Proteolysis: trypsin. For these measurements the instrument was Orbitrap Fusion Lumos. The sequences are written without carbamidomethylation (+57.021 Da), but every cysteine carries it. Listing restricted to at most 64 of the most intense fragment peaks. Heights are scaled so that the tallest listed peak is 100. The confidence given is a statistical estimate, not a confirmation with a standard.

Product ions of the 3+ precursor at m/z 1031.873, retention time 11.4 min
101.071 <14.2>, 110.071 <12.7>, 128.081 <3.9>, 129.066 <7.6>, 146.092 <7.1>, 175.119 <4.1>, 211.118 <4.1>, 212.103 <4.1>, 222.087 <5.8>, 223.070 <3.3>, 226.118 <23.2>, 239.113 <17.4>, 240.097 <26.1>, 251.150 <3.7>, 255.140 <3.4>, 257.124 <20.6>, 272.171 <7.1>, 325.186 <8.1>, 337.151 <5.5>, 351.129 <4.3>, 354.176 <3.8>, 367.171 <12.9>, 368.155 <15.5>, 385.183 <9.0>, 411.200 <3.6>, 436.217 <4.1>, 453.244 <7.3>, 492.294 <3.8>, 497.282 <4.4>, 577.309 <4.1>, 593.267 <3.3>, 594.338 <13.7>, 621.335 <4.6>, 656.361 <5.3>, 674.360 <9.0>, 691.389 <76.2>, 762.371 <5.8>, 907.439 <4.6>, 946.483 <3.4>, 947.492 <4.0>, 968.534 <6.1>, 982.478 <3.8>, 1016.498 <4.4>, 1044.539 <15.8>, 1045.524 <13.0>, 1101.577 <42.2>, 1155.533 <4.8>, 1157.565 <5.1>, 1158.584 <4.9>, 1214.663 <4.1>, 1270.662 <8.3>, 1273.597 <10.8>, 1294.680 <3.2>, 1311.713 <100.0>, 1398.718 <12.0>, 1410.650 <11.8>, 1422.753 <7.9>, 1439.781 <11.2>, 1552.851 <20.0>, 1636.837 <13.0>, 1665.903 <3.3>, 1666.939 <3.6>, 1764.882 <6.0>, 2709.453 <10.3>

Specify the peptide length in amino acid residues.
26 residues.

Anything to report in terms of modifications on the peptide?
No modification to report.

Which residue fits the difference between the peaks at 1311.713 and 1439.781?
The spacing comes out at 128.068. That corresponds to glutamine (Q), residue mass 128.059.

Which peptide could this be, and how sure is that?
1) QQQPQVQYYQHLLQPIGPQQPPPQPR, 0.99

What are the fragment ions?
y1 (175.119) | y2 (272.171) | y4 (497.282) | y5 (594.338) | y6 (691.389) | y10 (1101.577) | y11 (1214.663) | y12 (1311.713) | y12++ (656.361) | y13 (1439.781) | y14 (1552.851) | b2 (257.124) | b3 (385.183) | y5-NH3 (577.309) | y6-NH3 (674.360) | y12-NH3 (1294.680) | y13-NH3 (1422.753) | b2-H2O (239.113) | b2-NH3 (240.097) | b3-H2O (367.171) | b3-NH3 (368.155) | b5-NH3 (593.267) | b8-H2O (982.478) | b10-H2O (1273.597) | b11-H2O (1410.650) | b12-H2O++ (762.371) | b13-H2O (1636.837) | b14-H2O (1764.882) | a1 (101.071) | internal QP (226.118) | internal HL (251.150) | internal PQV (325.186) | internal QQP (354.176) | internal GPQQ (411.200) | internal QPQV (453.244) | internal QHLL (492.294) | internal PIGPQQ (621.335) | imm. H (110.071)

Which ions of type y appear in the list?
y1, y2, y4, y5, y6, y10, y11, y12, y13 and y14.